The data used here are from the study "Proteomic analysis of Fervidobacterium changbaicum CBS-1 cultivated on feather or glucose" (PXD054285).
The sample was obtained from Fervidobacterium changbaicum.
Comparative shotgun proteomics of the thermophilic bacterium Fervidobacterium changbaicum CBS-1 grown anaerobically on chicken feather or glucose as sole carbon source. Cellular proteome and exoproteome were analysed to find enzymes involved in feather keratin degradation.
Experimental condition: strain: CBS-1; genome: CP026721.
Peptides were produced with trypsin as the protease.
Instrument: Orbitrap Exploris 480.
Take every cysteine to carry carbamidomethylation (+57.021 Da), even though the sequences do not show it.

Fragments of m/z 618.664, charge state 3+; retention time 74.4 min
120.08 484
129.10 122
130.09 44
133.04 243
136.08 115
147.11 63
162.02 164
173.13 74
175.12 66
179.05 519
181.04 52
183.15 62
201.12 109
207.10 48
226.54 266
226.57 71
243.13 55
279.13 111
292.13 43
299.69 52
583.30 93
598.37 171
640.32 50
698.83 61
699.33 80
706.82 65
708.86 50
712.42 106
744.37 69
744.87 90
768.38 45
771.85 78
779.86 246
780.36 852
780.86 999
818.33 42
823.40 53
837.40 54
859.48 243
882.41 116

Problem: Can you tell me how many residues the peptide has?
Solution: Peptide length = 18 residues.

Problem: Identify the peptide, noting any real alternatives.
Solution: HAFGGLGQNIFNPALAAR
Confidence in the match: 99%

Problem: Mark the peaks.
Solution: immonium F 120.08, y1 175.12, b4^2+ 207.10, y6^2+ 299.69, b6 583.30, y6 598.37, b7 640.32, y7 712.42, b8 768.38, y8 859.48, b9 882.41

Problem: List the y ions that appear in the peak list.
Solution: y1, y6, y7 and y8.

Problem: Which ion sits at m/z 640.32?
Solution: m/z 640.32 is assigned as b7, that is, the first 7 residues (HAFGGLG), charge 1+.

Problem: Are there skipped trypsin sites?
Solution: No missed cleavages.

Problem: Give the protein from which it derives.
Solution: Ion-translocating oxidoreductase complex subunit D (rnfD, A0ABX5QTH9), residues 113 to 130.